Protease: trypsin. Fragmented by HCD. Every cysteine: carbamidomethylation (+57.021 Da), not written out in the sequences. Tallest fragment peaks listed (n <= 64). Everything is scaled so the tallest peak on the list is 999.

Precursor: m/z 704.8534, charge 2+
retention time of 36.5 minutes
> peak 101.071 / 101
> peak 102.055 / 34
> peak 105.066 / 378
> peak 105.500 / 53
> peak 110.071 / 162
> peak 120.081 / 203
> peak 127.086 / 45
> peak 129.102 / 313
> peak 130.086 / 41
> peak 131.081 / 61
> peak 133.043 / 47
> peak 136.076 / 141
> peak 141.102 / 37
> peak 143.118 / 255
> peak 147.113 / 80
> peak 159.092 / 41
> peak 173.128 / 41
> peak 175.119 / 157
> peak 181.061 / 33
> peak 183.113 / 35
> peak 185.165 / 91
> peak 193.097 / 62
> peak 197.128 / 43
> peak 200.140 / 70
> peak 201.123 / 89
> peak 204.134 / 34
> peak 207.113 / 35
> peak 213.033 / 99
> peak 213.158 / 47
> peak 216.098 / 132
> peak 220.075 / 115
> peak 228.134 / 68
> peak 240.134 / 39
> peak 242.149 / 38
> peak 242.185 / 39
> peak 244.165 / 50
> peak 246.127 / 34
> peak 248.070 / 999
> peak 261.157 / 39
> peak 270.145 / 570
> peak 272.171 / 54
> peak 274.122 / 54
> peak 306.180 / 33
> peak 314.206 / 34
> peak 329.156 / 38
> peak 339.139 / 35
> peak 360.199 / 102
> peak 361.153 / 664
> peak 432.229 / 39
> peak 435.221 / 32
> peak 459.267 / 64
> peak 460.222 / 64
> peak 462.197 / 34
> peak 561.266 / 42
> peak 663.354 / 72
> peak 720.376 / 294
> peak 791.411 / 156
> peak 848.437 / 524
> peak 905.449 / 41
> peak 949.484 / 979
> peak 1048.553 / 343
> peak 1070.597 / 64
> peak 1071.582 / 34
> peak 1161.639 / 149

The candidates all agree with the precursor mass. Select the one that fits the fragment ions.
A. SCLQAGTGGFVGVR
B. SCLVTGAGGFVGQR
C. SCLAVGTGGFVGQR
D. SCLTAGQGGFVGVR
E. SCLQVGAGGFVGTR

Option B.

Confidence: 99%
Peak assignments:
175.119  y1 +R
360.199  y3 +GQ
459.267  y4 +V
663.354  y6 +GF
720.376  y7 +G
791.411  y8 +A
848.437  y9 +G
949.484  y10 +T
1048.553  y11 +V
1161.639  y12 +L
248.070  b2 +SC
361.153  b3 +L
460.222  b4 +V
561.266  b5 +T
220.075  a2
432.229  a4
173.128  int. VT-CO
183.113  int. VT-H2O
185.165  int. LV-CO
201.123  int. VT
213.158  int. LV
246.127  int. CL-CO
274.122  int. CL
314.206  int. LVT
101.071  imm Q
120.081  imm F
133.043  imm C(cam)